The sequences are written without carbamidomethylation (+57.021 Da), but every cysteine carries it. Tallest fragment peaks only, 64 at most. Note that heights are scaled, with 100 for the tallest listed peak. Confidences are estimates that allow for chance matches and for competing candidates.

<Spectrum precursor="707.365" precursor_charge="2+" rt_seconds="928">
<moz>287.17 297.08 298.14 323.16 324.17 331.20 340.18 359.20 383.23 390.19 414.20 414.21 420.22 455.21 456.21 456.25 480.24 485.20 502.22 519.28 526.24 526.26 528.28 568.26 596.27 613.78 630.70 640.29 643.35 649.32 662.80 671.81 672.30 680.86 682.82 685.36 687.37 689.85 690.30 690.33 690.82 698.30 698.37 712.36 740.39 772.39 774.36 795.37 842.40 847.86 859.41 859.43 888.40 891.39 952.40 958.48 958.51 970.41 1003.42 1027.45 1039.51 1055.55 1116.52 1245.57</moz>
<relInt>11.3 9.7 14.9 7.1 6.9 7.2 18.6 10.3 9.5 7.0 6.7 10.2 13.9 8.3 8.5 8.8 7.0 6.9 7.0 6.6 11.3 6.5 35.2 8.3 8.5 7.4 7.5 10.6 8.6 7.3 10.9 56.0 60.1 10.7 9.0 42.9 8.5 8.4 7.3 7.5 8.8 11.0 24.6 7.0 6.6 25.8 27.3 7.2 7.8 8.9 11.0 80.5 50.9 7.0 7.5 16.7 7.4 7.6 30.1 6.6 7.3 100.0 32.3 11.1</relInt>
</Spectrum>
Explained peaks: 685.36 [y6+]; 772.39 [y7+]; 859.43 [y8+]; 958.51 [y9+]; 1055.55 [y10+]; 528.28 [y10++]; 359.20 [b4+]; 456.25 [b5+]; 842.40 [y8-NH3+]; 519.28 [y10-H2O++]; 649.32 [y13-NH3++]; 331.20 [a4+]; 698.37 [precursor-H2O++]; 414.20 [int PSQT]
Putative peptide: VGTTPVSSPSQTPR
Assignment confidence: 90%
Explained intensity: 36%; Backbone bonds with an ion: 5 of 13; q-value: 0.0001; From protein: Neurobeachin-like protein 2 (NBEAL2, Q6ZNJ1); Taxon: Homo sapiens; Order not fixed by the main ion series: V1-T4, P9-R14

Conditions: The sample analysed here came from Homo sapiens. Experimental condition: material: esophagogastric junction tissue. Cleavage enzyme: trypsin. MS/MS acquired on autoflex.